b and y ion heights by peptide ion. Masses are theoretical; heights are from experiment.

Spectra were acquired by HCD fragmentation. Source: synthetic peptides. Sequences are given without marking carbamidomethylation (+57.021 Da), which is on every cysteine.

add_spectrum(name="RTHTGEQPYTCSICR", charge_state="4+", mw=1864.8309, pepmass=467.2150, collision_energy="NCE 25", msms=[(175.12,34,"y1"),(198.11,5,"b3^2+"),(224.62,14,"y3^2+"),(248.63,17,"b4^2+"),(258.16,6,"b2"),(268.14,14,"y4^2+"),(270.80,18,"b7^3+"),(277.15,5,"b5^2+"),(303.15,19,"b8^3+"),(335.15,109,"y2"),(341.67,24,"b6^2+"),(348.15,56,"y5^2+"),(357.51,9,"b9^3+"),(391.19,132,"b10^3+"),(395.21,42,"b3"),(398.68,36,"y6^2+"),(405.70,999,"b7^2+"),(448.23,130,"y3"),(454.22,152,"b8^2+"),(496.26,9,"b4"),(528.73,6,"y8^2+"),(535.27,320,"y4"),(535.75,100,"b9^2+"),(553.28,5,"b5"),(586.28,68,"b10^2+"),(666.29,9,"b11^2+"),(682.33,31,"b6"),(695.30,288,"y5"),(709.81,5,"b12^2+"),(796.34,243,"y6"),(810.39,122,"b7"),(959.41,3,"y7")])

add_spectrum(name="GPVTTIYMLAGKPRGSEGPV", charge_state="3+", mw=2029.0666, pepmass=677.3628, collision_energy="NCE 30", msms=[(118.09,42,"y1"),(155.08,826,"b2"),(215.14,307,"y2"),(254.15,219,"b3"),(272.16,73,"y3"),(355.20,108,"b4"),(456.25,24,"b5"),(527.79,43,"y11^2+"),(584.33,81,"y12^2+"),(649.85,100,"y13^2+"),(665.37,48,"b13^2+"),(731.38,355,"y14^2+"),(732.39,56,"b7"),(787.92,202,"y15^2+"),(798.41,354,"y8"),(815.44,24,"b16^2+"),(838.45,412,"y16^2+"),(879.96,69,"b17^2+"),(888.97,999,"y17^2+"),(908.47,94,"b18^2+"),(926.51,52,"y9"),(938.50,289,"y18^2+"),(983.53,256,"y10"),(1054.56,262,"y11"),(1167.65,157,"y12"),(1298.69,83,"y13"),(1461.75,52,"y14")])

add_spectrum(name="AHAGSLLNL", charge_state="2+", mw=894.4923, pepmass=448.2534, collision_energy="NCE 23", msms=[(132.10,452,"y1"),(209.10,61,"b2"),(246.14,484,"y2"),(325.68,165,"b7^2+"),(359.23,29,"y3"),(382.71,78,"b8^2+"),(424.19,55,"b5"),(537.28,999,"b6"),(650.36,970,"b7"),(764.40,545,"b8")])

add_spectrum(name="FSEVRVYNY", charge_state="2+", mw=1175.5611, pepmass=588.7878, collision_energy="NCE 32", msms=[(182.08,346,"y1"),(235.11,256,"b2"),(296.12,143,"y2"),(310.16,30,"b5^2+"),(359.70,16,"b6^2+"),(364.15,54,"b3"),(459.19,26,"y3"),(463.22,15,"b4"),(498.25,16,"b8^2+"),(619.32,245,"b5"),(714.36,247,"y5"),(718.39,196,"b6"),(813.43,478,"y6"),(881.45,382,"b7"),(942.47,906,"y7"),(995.49,444,"b8"),(1029.50,999,"y8")])

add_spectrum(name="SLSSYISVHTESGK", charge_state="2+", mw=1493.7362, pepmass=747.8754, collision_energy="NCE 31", msms=[(147.11,54,"y1"),(201.12,567,"b2"),(204.13,70,"y2"),(288.16,153,"b3"),(291.17,191,"y3"),(375.19,39,"b4"),(420.21,110,"y4"),(422.71,39,"y8^2+"),(479.25,78,"y9^2+"),(521.26,272,"y5"),(560.79,88,"y10^2+"),(604.30,126,"y11^2+"),(647.82,330,"y12^2+"),(651.33,20,"b6"),(658.32,558,"y6"),(704.36,26,"y13^2+"),(738.37,13,"b7"),(757.38,208,"y7"),(844.42,999,"y8"),(957.50,666,"y9"),(974.49,35,"b9"),(1075.54,15,"b10"),(1120.56,285,"y10"),(1204.58,25,"b11"),(1207.60,242,"y11"),(1291.62,18,"b12"),(1294.63,420,"y12")])

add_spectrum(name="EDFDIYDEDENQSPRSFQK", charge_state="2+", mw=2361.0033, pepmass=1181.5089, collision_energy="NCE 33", msms=[(147.11,34,"y1"),(245.08,366,"b2"),(275.17,64,"y2"),(392.15,56,"b3"),(507.17,999,"b4"),(509.27,42,"y4"),(620.26,320,"b5"),(732.84,151,"y12^2+"),(762.43,687,"y6"),(783.32,55,"b6"),(790.35,142,"y13^2+"),(849.46,612,"y7"),(871.88,274,"y14^2+"),(928.43,362,"y15^2+"),(977.52,242,"y8"),(985.94,144,"y16^2+"),(1059.47,286,"y17^2+"),(1091.56,394,"y9"),(1220.60,443,"y10"),(1335.63,361,"y11"),(1464.67,207,"y12"),(1579.70,285,"y13"),(1742.76,174,"y14")])

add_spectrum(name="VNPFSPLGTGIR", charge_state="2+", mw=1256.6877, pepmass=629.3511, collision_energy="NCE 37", msms=[(175.12,113,"y1"),(214.12,247,"b2"),(311.17,19,"b3"),(345.22,35,"y3"),(357.22,124,"y7^2+"),(400.73,18,"y8^2+"),(446.27,37,"y4"),(503.29,226,"y5"),(522.80,24,"y10^2+"),(616.38,112,"y6"),(713.43,999,"y7"),(800.46,928,"y8"),(947.53,367,"y9"),(1044.58,574,"y10")])

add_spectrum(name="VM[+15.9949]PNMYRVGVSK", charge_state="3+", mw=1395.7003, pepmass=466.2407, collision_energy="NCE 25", msms=[(147.11,22,"y1"),(234.14,16,"y2"),(247.11,113,"b2"),(390.23,6,"y4"),(470.26,3,"y8^2+"),(489.30,3,"y5"),(527.28,21,"y9^2+"),(532.75,3,"b9^2+"),(575.81,999,"y10^2+"),(645.40,2,"y6"),(649.32,69,"y11^2+"),(808.47,12,"y7"),(939.51,20,"y8"),(1053.55,9,"y9"),(1064.50,6,"b9")])

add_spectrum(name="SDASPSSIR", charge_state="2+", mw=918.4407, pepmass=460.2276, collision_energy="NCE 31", msms=[(175.12,95,"y1"),(203.07,441,"b2"),(274.10,223,"b3"),(280.16,255,"y5^2+"),(323.68,31,"y6^2+"),(361.14,51,"b4"),(375.24,36,"y3"),(462.27,113,"y4"),(559.32,999,"y5"),(646.35,355,"y6"),(717.39,388,"y7"),(832.42,26,"y8")])

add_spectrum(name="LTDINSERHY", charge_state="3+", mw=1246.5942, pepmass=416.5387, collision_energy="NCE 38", msms=[(182.08,77,"y1"),(215.14,55,"b2"),(238.12,11,"y3^2+"),(319.14,251,"y2"),(330.17,38,"b3"),(346.16,28,"y5^2+"),(403.18,95,"y6^2+"),(459.73,43,"y7^2+"),(475.24,198,"y3"),(517.24,29,"y8^2+"),(567.76,14,"y9^2+"),(604.28,142,"y4"),(691.32,507,"y5"),(805.36,999,"y6"),(918.44,204,"y7"),(1033.47,59,"y8")])

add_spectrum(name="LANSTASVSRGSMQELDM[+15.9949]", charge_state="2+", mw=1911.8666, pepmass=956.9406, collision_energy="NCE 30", msms=[(166.05,440,"y1"),(185.13,290,"b2"),(281.08,999,"y2"),(394.16,341,"y3"),(487.25,507,"b5"),(558.29,227,"b6"),(1169.49,274,"y10"),(1262.62,241,"b13"),(1268.56,148,"y11"),(1355.59,340,"y12"),(1390.67,264,"b14"),(1426.63,285,"y13"),(1519.72,449,"b15"),(1632.80,167,"b16")])

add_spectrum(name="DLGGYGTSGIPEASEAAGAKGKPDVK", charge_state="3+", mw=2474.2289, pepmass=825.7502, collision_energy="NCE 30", msms=[(147.11,21,"y1"),(229.12,100,"b2"),(246.18,155,"y2"),(286.14,58,"b3"),(343.16,185,"b4"),(361.21,2,"y3"),(458.26,135,"y4"),(485.79,8,"y10^2+"),(506.22,65,"b5"),(521.31,7,"y11^2+"),(563.25,30,"b6"),(585.83,3,"y12^2+"),(586.36,12,"y5"),(629.34,15,"y13^2+"),(643.38,58,"y6"),(664.29,26,"b7"),(664.86,42,"y14^2+"),(729.38,18,"y15^2+"),(751.33,9,"b8"),(771.47,34,"y7"),(777.91,999,"y16^2+"),(808.35,16,"b9"),(834.45,58,"y17^2+"),(842.51,12,"y8"),(862.96,150,"y18^2+"),(899.53,67,"y9"),(906.48,191,"y19^2+"),(921.43,20,"b10"),(957.00,83,"y20^2+"),(970.57,43,"y10"),(985.51,258,"y21^2+"),(1041.61,43,"y11"),(1058.02,7,"b23^2+"),(1067.04,39,"y22^2+"),(1095.56,21,"y23^2+"),(1115.53,18,"b24^2+"),(1124.07,52,"y24^2+"),(1170.65,18,"y12"),(1257.68,40,"y13"),(1328.72,25,"y14"),(1457.76,9,"y15"),(1554.81,141,"y16"),(1724.92,3,"y18")])

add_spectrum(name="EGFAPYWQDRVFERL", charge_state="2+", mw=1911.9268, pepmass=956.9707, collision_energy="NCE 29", msms=[(187.07,68,"b2"),(288.20,213,"y2"),(334.14,281,"b3"),(405.18,82,"b4"),(417.25,32,"y3"),(564.31,83,"y4"),(624.83,37,"y9^2+"),(663.38,80,"y5"),(665.29,31,"b6"),(754.89,247,"y11^2+"),(790.40,99,"y12^2+"),(819.48,430,"y6"),(851.37,42,"b7"),(863.94,77,"y13^2+"),(891.42,599,"b14^2+"),(892.45,999,"y14^2+"),(1094.46,149,"b9"),(1250.56,36,"b10"),(1349.63,47,"b11"),(1496.70,40,"b12"),(1508.76,45,"y11"),(1625.74,137,"b13")])